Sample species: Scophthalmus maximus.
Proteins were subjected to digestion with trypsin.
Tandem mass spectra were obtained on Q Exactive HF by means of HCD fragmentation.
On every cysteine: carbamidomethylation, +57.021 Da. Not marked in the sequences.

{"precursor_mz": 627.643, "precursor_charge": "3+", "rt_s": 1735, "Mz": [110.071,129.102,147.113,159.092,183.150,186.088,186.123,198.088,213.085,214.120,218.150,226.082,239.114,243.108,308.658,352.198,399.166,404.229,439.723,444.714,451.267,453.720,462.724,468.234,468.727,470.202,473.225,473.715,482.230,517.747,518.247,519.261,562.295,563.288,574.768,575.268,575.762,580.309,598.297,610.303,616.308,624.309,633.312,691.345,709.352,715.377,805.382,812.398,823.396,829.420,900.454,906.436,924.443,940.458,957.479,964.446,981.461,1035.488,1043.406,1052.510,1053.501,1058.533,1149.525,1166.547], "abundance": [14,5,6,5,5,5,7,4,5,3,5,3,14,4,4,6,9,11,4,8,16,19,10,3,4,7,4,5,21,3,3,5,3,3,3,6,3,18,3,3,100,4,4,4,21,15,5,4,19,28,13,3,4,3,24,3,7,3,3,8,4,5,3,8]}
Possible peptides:
  HTIVEENTGANVPDWAK, probability 99%
Modifications: none
Molecular formula: C82H125N23O28
Calculated monoisotopic mass: 1879.9064 Da
Explained intensity: 90%
Precursor neutral mass: 1879.907 Da
Residues the ladder does not order: H1-T2
Interpreted peaks: 110.071 (Imm-H), 129.102 (y1-18), 147.113 (y1), 159.092 (Imm-W), 186.088 (AN internal), 186.123 (NV-28 internal), 213.085 (PD internal), 214.120 (NV internal), 218.150 (y2), 239.114 (b2), 243.108 (GAN internal), 308.658 (y5(2+)), 352.198 (b3), 399.166 (PDW internal), 404.229 (y3), 451.267 (b4), 453.720 (b8-18(2+)), 462.724 (b8(2+)), 470.202 (PDWA internal), 482.230 (b9-18(2+)), 517.747 (b10-18(2+)), 518.247 (b10-18(2+) isotope), 519.261 (y4), 562.295 (b5-18), 574.768 (b11-18(2+)), 575.268 (b11-17(2+)), 580.309 (b5), 598.297 (y5-18), 616.308 (y5), 624.309 (b12-18(2+)), 633.312 (b12(2+)), 691.345 (b6-18), 709.352 (b6), 715.377 (y6), 805.382 (b7-18), 812.398 (y7-17), 823.396 (b7), 829.420 (y7), 900.454 (y8), 906.436 (b8-18), 924.443 (b8), 940.458 (y9-17), 957.479 (y9), 964.446 (b9-17), 981.461 (b9), 1052.510 (b10), 1058.533 (y10), 1149.525 (b11-17), 1166.547 (b11)